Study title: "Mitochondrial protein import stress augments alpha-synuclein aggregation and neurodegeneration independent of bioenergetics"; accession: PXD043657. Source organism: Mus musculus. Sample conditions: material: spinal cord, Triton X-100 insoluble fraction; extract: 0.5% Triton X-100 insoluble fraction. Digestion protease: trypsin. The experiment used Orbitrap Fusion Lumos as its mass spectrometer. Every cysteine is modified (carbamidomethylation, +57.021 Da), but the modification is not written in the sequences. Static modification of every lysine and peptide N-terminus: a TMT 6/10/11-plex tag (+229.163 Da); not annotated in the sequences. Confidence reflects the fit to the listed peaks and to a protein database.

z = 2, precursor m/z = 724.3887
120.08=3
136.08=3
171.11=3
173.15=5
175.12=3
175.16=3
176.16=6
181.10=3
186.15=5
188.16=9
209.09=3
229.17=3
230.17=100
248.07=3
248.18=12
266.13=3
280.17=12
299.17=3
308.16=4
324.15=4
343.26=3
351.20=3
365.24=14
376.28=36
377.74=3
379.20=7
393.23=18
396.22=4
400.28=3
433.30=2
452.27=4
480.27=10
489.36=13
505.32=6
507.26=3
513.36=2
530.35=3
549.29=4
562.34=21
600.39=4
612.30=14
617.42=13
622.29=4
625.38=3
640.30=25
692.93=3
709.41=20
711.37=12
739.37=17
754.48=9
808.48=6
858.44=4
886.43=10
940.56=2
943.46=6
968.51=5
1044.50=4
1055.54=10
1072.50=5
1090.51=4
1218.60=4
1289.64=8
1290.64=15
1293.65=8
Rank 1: YSCVFGEK
Confidence: secure, 99%
PTMs: only the fixed ones
Mass error: +3.2 ppm
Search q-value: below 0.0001
From protein: Embigin (Emb, P21995)
Position in protein: 143-150
Measured neutral mass: 1446.763 Da
Annotated peaks: imm(F) (120.08), imm(Y) (136.08), tag ion (230.17), int. SC (248.07), a1+ (365.24), y1+ (376.28), b1+ (393.23), y5-NH3++ (396.22), a2+ (452.27), b2+ (480.27), y2+ (505.32), y3+ (562.34), a3+ (612.30), b3-H2O+ (622.29), b3+ (640.30), y4+ (709.41), a4+ (711.37), b4+ (739.37), y5+ (808.48), a5+ (858.44), b5+ (886.43), b6+ (943.46), y6+ (968.51), a7+ (1044.50), y7+ (1055.54), b7+ (1072.50)